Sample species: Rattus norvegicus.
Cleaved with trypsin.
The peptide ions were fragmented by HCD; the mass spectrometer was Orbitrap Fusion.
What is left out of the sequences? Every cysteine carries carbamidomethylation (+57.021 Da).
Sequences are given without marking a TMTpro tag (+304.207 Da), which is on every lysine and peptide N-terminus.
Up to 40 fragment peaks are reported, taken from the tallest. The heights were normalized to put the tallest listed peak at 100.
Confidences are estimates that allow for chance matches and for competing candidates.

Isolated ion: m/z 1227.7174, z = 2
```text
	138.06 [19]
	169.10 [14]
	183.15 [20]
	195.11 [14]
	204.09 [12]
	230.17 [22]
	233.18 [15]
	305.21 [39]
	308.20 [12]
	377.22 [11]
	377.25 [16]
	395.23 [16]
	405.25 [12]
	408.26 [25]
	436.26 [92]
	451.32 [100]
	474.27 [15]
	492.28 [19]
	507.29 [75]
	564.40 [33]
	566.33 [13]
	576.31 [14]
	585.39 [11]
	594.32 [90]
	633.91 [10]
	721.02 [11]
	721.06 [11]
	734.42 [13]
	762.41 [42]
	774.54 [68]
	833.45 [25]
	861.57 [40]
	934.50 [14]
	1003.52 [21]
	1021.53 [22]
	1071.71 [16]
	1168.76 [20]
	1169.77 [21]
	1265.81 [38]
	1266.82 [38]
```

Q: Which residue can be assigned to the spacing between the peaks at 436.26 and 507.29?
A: The two peaks differ by 71.03; this matches alanine (A), residue mass 71.04.

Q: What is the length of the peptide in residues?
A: 19 residues long.

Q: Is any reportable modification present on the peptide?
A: Modifications to report: none.

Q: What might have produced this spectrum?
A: MASPAATSPAPPPISPIIK
Assignment confidence: firm, 99%
Other candidates: none close

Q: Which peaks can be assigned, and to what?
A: 169.10 = int. PA, 195.11 = int. PP, 305.21 = whole tag, 308.20 = int. PPI, 395.23 = int. PPIS, 405.25 = int. PPPI, 408.26 = a1, 436.26 = b1, 451.32 = y1, 492.28 = int. PPPIS, 507.29 = b2, 564.40 = y2, 566.33 = a3, 576.31 = b3-H2O, 594.32 = b3, 734.42 = a5, 762.41 = b5, 774.54 = y4, 833.45 = b6, 861.57 = y5, 934.50 = b7, 1003.52 = b8-H2O, 1021.53 = b8, 1071.71 = y7, 1168.76 = y8, 1169.77 = y8 13C, 1265.81 = y9, 1266.82 = y9 13C

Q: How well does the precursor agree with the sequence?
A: Error in ppm: -0.4 (calculated m/z 1227.7179).

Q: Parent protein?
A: Cdc42 effector protein 1 (Cdc42ep1, A1A5P0), residues 99 to 117.

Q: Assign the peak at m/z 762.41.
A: For m/z 762.41, the assignment is b5: the first 5 residues (MASPA), charge 1+.

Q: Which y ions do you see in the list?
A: y1, y2, y4, y5, y7, y8 and y9.